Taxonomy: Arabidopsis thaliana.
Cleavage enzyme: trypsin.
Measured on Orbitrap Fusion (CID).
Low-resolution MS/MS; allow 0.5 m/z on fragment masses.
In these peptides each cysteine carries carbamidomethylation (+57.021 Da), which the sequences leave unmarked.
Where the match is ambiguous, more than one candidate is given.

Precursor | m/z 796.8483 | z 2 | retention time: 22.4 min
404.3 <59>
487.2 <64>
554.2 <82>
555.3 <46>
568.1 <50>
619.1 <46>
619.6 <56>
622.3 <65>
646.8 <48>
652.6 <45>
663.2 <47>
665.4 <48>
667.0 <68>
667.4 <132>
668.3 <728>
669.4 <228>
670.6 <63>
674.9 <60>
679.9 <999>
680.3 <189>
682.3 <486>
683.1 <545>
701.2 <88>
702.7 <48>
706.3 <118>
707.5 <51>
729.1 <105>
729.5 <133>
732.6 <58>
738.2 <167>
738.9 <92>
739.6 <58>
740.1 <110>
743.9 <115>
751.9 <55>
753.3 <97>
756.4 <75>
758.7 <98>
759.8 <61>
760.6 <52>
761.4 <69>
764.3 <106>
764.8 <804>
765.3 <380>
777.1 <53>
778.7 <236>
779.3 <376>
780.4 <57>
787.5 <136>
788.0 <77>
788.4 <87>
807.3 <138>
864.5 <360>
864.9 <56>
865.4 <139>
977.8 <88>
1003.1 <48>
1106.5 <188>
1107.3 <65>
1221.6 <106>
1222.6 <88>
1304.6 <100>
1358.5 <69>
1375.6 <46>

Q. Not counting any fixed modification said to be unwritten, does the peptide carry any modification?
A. Yes, this peptide has oxidation on M2.

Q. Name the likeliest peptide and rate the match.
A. SM[Oxidation]HDELGTSSQDAAK
How sure: 99%
Other contenders: none in contention

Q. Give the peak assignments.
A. 404.3: y4, 487.2: b4, 554.2: y11(2+), 619.6: y6, 679.9: y13(2+), 701.2: a6, 706.3: y7, 707.5: y7 M+1, 729.5: b6, 753.3: y14(2+), 788.0: precursor-H2O(2+), 807.3: y8, 864.5: y9, 1106.5: y11, 1107.3: y11 M+1, 1221.6: y12, 1222.6: y12 M+1, 1304.6: b12, 1375.6: b13